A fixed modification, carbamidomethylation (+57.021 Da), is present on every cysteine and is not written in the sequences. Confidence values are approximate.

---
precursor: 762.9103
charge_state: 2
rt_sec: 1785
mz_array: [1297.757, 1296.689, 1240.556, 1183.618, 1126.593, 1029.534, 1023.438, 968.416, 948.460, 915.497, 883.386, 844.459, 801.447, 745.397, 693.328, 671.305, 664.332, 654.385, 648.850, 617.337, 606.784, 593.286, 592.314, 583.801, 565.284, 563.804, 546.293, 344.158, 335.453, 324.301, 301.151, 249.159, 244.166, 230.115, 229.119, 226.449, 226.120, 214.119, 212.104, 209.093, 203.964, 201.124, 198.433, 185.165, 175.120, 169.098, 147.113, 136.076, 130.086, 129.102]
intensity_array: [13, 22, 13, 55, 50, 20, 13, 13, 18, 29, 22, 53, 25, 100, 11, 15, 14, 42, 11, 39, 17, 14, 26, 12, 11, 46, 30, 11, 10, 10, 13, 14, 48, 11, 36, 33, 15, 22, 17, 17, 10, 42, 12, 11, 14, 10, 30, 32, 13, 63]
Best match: EVLGPNAVQAGSLNR, probability 99%
PTMs: none | Formula: C64H109N21O22 | Precursor mass error: +0.3 ppm | Matched intensity: 52% | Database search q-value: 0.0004 | Precursor neutral mass: 1523.806 Da | Residues whose order the peaks leave open: E1-V2, G11-N14
Peak labels: y1 at 175.120; y5 at 546.293; y6 at 617.337; y7 at 745.397; y8 at 844.459; y9 at 915.497; y10 at 1029.534; y11 at 1126.593; y11^2 at 563.804; y12 at 1183.618; y12^2 at 592.314; y13 at 1296.689; y13^2 at 648.850; b2 at 229.119; y12-17^2 at 583.801; b6-17 at 593.286; b7-17 at 664.332; a2 at 201.124; PN internal at 212.104; QAGS internal at 344.158

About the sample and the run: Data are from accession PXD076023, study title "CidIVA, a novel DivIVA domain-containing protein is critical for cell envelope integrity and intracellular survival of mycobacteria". Sample conditions: organism: Mycobacterium smegmatis; material: cell lysate immunoprecipitate; treatment: anti-FLAG pull-down; time: 12 h growth. Enzyme used for proteolysis: trypsin. Instrument: orbitrap; fragmentation: HCD.